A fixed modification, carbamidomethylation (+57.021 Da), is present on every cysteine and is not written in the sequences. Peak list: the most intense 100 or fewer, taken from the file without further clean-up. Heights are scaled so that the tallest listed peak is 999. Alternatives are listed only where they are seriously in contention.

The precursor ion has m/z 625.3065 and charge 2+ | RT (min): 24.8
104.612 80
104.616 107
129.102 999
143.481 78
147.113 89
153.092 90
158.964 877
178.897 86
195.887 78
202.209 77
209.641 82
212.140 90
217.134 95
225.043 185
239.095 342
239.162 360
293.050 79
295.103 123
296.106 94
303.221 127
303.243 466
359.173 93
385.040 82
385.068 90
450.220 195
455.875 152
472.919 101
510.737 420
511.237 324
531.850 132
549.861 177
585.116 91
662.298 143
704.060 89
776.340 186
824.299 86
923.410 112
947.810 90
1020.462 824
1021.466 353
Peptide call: KTPFNPDSSEK
Reliability: high
Runners-up: none found
PTMs: none | Elemental formula: C54H84N14O20 | Calculated mass: 1248.5986 Da | Explained intensity: 46% | Backbone bonds with an ion: 6 of 10 | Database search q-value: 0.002 | Measured neutral mass: 1248.598 Da | Stretches of unproven order: K1-T2, P6-D7, S8-E10
Peak identities: 129.102 -> y1-H2O+, 147.113 -> y1+, 212.140 -> b2-H2O+, 359.173 -> int(PFN), 450.220 -> y4+, 510.737 -> y9++, 511.237 -> y9++ isotope, 662.298 -> y6+, 776.340 -> y7+, 923.410 -> y8+, 1020.462 -> y9+, 1021.466 -> y9+ isotope

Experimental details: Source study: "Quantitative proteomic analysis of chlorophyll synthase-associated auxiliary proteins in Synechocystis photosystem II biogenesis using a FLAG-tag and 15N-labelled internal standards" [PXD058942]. The sample material stems from Synechocystis sp. PCC 6803. Recorded for this sample: strain: FLAG-ChlG/ΔchlG/ΔhliC; genotype: FLAG-tagged ChlG, chlG deletion, hliC knockout; material: thylakoid membranes; treatment: high light (300 µmol photons m-2 s-1); time: 2 h high light; medium: BG11; extract: anti-FLAG pulldown of FLAG-ChlG complexes. Cleaved with trypsin. The data come from Q Exactive HF.